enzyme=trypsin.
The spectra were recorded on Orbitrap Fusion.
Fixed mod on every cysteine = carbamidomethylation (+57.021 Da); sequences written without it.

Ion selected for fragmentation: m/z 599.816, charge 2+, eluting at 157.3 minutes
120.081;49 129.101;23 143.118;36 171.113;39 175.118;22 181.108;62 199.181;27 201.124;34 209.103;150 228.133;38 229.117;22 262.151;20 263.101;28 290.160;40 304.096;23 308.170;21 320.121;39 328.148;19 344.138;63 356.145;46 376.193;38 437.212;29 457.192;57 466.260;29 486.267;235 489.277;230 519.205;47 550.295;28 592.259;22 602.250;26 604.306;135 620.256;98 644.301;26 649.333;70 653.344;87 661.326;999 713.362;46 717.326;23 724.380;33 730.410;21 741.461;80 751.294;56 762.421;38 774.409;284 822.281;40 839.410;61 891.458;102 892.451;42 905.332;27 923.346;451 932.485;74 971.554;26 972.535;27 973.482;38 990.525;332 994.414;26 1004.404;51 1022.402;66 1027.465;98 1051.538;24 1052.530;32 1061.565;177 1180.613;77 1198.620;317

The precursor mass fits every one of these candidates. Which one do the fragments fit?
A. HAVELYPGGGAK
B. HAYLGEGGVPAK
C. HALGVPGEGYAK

Choose A, HAVELYPGGGAK. Totals of matched b and y ions: 12 for A, 4 for B and 4 for C.

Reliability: 99%
Peak identities: 129.101 -> y1-H2O, 181.108 -> a2, 201.124 -> y2-NH3, 209.103 -> b2, 290.160 -> b3-H2O, 308.170 -> b3, 437.212 -> b4, 486.267 -> y6, 550.295 -> b5, 649.333 -> y7, 713.362 -> b6, 762.421 -> y8, 891.458 -> y9, 973.482 -> y10-NH3, 990.525 -> y10, 1052.530 -> b11, 1061.565 -> y11, 1198.620 -> prec